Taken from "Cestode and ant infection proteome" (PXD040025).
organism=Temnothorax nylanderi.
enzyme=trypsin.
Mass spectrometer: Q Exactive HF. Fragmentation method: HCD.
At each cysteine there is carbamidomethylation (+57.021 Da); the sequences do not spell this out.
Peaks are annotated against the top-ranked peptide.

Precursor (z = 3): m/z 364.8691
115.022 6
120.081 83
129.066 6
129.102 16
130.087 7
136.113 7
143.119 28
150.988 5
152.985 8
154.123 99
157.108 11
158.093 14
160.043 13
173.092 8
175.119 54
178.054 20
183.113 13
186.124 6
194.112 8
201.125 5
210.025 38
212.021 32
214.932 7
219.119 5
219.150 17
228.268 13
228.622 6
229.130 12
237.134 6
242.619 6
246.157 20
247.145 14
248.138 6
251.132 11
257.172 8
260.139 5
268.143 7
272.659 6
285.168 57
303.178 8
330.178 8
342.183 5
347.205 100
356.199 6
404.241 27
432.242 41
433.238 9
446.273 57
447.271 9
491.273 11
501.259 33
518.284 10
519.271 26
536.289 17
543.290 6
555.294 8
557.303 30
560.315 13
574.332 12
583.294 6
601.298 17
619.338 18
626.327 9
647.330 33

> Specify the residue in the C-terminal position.
Arginine, symbol R.

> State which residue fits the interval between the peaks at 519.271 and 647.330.
Observed difference: 128.059. Matching residue: glutamine (Q). Residue mass: 128.059.

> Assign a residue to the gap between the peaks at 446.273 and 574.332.
With a residue mass of 128.059, glutamine (Q) matches the gap of 128.059.

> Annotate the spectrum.
y3 = 347.205 | imm F = 120.081 | y4 = 446.273 | b2 = 285.168 | y1 = 175.119 | b3 = 432.242 | b4-H2O = 501.259 | b5 = 647.330 | y5-NH3 = 557.303 | a3 = 404.241 | b4 = 519.271 | y2 = 246.157 | y1-NH3 = 158.093 | internal VT-H2O = 183.113 | y2-NH3 = 229.130 | y5 = 574.332 | b4-H2O^2 = 251.132 | y1-H2O = 157.108 | a4 = 491.273 | y3-NH3 = 330.178 | internal TA = 173.092 | a2 = 257.172 | b2-NH3 = 268.143 | b4^2 = 260.139 | internal VT = 201.125

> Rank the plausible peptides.
1. RQFSQVTAR	99%

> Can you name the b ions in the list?
b2, b3, b4 and b5.

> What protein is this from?
Apolipophorins (LOC112453878, A0A6J1PMU0, Temnothorax curvispinosus), residues 3326 to 3334; the same sequence is also encoded elsewhere (other genes: 3).